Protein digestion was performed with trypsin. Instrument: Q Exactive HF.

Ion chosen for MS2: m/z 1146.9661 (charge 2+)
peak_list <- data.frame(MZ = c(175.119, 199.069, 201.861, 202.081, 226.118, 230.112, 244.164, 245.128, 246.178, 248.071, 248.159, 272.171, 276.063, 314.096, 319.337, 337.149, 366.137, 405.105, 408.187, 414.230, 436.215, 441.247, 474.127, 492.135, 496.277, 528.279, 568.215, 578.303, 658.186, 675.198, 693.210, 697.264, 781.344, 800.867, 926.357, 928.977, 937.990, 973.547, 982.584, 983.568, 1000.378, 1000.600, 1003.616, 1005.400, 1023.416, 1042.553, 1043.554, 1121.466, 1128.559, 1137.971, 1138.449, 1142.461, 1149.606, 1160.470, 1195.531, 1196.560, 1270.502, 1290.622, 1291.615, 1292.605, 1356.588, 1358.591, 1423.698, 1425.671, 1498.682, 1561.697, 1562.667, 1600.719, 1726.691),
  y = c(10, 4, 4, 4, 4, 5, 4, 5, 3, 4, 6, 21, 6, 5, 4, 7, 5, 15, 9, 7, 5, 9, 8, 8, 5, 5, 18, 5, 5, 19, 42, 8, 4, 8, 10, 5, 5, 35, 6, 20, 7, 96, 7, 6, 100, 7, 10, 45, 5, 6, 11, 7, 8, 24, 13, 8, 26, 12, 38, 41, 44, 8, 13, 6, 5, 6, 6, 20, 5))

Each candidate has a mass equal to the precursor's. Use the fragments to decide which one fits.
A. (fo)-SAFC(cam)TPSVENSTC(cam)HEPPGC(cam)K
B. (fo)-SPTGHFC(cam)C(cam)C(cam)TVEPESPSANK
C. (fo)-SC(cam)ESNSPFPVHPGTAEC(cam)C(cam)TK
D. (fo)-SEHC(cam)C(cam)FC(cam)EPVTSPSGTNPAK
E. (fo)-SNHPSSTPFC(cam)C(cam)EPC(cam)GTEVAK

Answer: C ((fo)-SC(cam)ESNSPFPVHPGTAEC(cam)C(cam)TK). Matched fragment ions of the b and y series: 1 for A, 0 for B, 15 for C, 1 for D and 0 for E.

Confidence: fairly confident
Ions assigned: 202.081 (int(SN)), 230.112 (int(GTA)), 245.128 (int(PF)), 248.071 (a2), 248.159 (y2), 276.063 (b2), 405.105 (b3), 408.187 (y3), 441.247 (int(PFPV)), 474.127 (b4-H2O), 492.135 (b4), 568.215 (y4), 578.303 (int(PFPVH)), 675.198 (b6-H2O), 693.210 (b6), 697.264 (y5), 800.867 (y14²⁺), 926.357 (y8), 1005.400 (y9-H2O), 1023.416 (y9), 1137.971 (parent-H2O²⁺), 1138.449 (parent-NH3²⁺), 1142.461 (y10-H2O), 1160.470 (y10), 1270.502 (b11), 1356.588 (y12), 1600.719 (y14)